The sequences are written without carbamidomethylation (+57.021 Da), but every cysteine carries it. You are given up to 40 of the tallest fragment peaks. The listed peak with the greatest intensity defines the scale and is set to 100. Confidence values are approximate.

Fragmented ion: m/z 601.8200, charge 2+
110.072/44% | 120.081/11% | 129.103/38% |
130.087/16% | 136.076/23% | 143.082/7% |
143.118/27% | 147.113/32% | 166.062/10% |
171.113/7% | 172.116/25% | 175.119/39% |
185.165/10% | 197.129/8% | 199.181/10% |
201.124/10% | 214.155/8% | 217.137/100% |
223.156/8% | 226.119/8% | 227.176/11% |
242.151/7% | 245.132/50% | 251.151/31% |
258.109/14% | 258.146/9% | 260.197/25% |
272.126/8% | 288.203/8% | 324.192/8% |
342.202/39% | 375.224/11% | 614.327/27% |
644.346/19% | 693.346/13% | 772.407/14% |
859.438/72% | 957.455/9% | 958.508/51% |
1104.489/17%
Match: MLVSQNNLQR
P(correct): 99%
Modifications: none; Mass error: +1.4 ppm; Cleavages seen: 5 of 9
Identified fragments: y1 (175.119) | a2 (217.137) | b2 (245.132) | y5 (644.346) | y6 (772.407) | y7 (859.438) | y8 (958.508)

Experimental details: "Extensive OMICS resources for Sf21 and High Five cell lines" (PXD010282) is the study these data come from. Species listed for the study: Spodoptera frugiperda and Trichoplusia ni. Sample details: strain: Sf21; material: cells; extract: tryptic peptides, high pH reversed-phase prefractionated; method: MaxQuant Andromeda peak list, HCD FTMS. Enzyme: trypsin. Where isotope peaks gave a fragment's charge, it was converted to its singly charged m/z.